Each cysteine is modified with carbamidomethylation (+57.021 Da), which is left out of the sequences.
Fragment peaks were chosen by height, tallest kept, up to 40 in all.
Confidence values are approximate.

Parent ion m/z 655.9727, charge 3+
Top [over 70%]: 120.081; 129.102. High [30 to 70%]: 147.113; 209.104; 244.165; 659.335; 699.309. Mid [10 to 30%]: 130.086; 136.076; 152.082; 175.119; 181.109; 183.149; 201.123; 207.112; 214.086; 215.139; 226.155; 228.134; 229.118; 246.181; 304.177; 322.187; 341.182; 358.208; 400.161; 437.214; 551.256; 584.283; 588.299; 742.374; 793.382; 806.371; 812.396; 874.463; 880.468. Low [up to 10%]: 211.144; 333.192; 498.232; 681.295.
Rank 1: HAIDFDLNSFM(ox)ATENPK
P(correct): 99%
Modifications: oxidation on M11
Calculated mass: 1964.8938 Da
Share of listed intensity explained: 78%
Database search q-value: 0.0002
Protein: Uncharacterized protein (TDE_1327, Q73N29)
Location: 198-214
Order taken from the database: H1-A2, N8-F10, T13-E14
Annotated peaks:
immonium F 120.081
y1-H2O 129.102
b6 699.309
b2 209.104
y2 244.165
y1 147.113
y6 659.335
b4 437.214
y1-NH3 130.086
a2 181.109
y7-CH4SO 742.374
y3 358.208
b3-H2O 304.177
b3 322.187
b7 812.396
y7 806.371
b5 584.283
y5 588.299
y3-NH3 341.182
internal-ID-CO 201.123
y2-H2O 226.155
internal-ID 229.118
internal-LN 228.134
b6-H2O 681.295
b9-H2O²⁺ 498.232

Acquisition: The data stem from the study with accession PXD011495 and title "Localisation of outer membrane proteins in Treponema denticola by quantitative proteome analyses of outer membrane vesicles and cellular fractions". The analysed material came from Treponema denticola ATCC 35405. Sample conditions: strain: ATCC 35405. Proteolysis was carried out with trypsin. Spectra from Q Exactive.